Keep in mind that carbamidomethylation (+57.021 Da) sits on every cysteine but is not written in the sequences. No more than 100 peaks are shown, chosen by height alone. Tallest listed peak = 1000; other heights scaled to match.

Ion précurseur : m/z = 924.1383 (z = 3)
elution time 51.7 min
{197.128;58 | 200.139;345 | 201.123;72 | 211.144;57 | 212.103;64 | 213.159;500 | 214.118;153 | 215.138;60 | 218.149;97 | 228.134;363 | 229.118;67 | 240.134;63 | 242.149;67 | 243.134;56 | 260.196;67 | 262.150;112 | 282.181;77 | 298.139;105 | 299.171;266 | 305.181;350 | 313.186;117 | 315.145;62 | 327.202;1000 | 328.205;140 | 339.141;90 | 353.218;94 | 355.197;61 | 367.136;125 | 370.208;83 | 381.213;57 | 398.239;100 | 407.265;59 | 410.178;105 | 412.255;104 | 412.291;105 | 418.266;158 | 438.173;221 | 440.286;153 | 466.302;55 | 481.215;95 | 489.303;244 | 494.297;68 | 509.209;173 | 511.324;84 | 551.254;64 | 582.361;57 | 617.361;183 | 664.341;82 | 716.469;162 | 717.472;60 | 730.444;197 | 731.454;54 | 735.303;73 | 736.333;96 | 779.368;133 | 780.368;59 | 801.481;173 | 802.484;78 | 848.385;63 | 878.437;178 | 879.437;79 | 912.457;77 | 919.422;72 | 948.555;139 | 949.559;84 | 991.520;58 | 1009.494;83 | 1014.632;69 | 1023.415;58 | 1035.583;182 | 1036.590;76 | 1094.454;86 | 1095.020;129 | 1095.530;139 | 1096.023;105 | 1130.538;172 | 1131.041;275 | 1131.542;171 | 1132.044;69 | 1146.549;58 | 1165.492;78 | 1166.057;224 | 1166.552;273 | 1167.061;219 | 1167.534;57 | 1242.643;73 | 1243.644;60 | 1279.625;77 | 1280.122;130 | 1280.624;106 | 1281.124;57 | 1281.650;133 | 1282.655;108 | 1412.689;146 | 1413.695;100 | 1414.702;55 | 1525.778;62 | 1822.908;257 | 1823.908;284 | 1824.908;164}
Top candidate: LVNLAAGDGHPAEIMDMSFALQALSAK
Confidence: secure, 99%
Chemical formula: C121H196N32O38S2; Theoretical neutral mass: 2769.3830 Da; Explained intensity: 72%; From protein: Adenosylhomocysteinase (ahcY, A3DEQ3); Location: 337-363; Taxon: Acetivibrio thermocellus; Precursor neutral mass: 2769.393 Da
Identified fragments: y(2) +AK = 218.149 | y(3) +S = 305.181 | y(4) +L = 418.266 | y(5) +A = 489.303 | y(6) +Q = 617.361 | y(7) +L = 730.444 | y(8) +A = 801.481 | y(9) +F = 948.555 | y(10) +S = 1035.583 | y(12) +DM = 1281.650 | y(13) +M = 1412.689 | y(14) +I = 1525.778 | y(17) +PAE = 1822.908 | y(21)++ = 1095.020 | y(22)++ +A = 1130.538 | y(23)++ +A = 1166.057 | y(25)++ +NL = 1279.625 | b(2) +LV = 213.159 | b(3) +N = 327.202 | b(4) +L = 440.286 | b(5) +A = 511.324 | b(6) +A = 582.361 | y(2)-H2O = 200.139 | y(2)-NH3 = 201.123 | b(5)-NH3 = 494.297 | a(4) = 412.291 | internal VN = 214.118 | internal EI-CO = 215.138 | internal NL = 228.134 | internal LQ = 242.149 | internal EI = 243.134 | internal PAE = 298.139 | internal NLA = 299.171 | internal ALQ = 313.186 | internal GDGH = 367.136 | internal NLAA = 370.208 | internal VNLA = 398.239 | b(3) isotope = 328.205 | y(7) isotope = 731.454 | y(8) isotope = 802.484 | y(9) isotope = 949.559 | y(10) isotope = 1036.590 | y(21)++ isotope = 1095.530 | y(21)++ 2nd isotope = 1096.023 | y(22)++ isotope = 1131.041 | y(22)++ 2nd isotope = 1131.542 | y(22)++ 3rd isotope = 1132.044 | y(23)++ isotope = 1166.552 | y(23)++ 2nd isotope = 1167.061 | y(25)++ isotope = 1280.122 | y(25)++ 2nd isotope = 1280.624 | y(25)++ 3rd isotope = 1281.124 | y(12) isotope = 1282.655 | y(13) isotope = 1413.695 | y(13) 2nd isotope = 1414.702 | y(17) isotope = 1823.908 | y(17) 2nd isotope = 1824.908

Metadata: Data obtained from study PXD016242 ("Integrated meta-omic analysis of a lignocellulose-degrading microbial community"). Recorded for this sample: organism: SEM1b microbial consortium (Ruminiclostridium thermocellum, Coprothermobacter proteolyticus, Methanothermobacter thermautotrophicus and others); material: cells from culture; medium: spruce cellulose medium; time: 18 h. Proteolytic enzyme: trypsin. Mass spectrometer Q Exactive, fragmentation HCD.